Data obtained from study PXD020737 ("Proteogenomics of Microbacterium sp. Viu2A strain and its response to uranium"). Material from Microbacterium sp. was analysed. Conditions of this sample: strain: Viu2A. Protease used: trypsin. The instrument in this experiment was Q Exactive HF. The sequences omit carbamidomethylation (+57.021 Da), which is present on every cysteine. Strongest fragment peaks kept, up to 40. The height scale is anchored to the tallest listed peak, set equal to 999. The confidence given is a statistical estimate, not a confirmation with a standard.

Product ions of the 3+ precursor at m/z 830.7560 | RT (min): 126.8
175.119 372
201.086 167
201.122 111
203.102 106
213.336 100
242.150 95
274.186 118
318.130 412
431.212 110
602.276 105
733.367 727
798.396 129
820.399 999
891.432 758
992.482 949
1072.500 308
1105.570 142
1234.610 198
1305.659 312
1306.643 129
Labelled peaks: 175.119 y1 +R; 274.186 y2 +V; 733.367 y6; 820.399 y7 +S; 891.432 y8 +A; 992.482 y9 +T; 1105.570 y10 +L; 1234.610 y11 +E; 1305.659 y12 +A; 203.102 b2 +TT; 318.130 b3 +D; 431.212 b4 +I; 602.276 b6 +NG; 798.396 b8-H2O; 201.086 internal AE; 242.150 internal LQ
Plausible peptides:
1. TTDINGTLQQIAELTASGCEIVR, probability 99%
Formula: C103H176N30O39S
Calculated monoisotopic mass: 2489.2432 Da
Precursor error: +1.2 ppm
Share of listed intensity explained: 90%
From protein: Flavodoxin-dependent (E)-4-hydroxy-3-methylbut-2-enyl-diphosphate synthase (ispG, A0ACD4B218)
Protein positions: 47-69
Measured neutral mass: 2489.246 Da
Order not shown by the fragments: N5-G6, T7-I11, G18-I21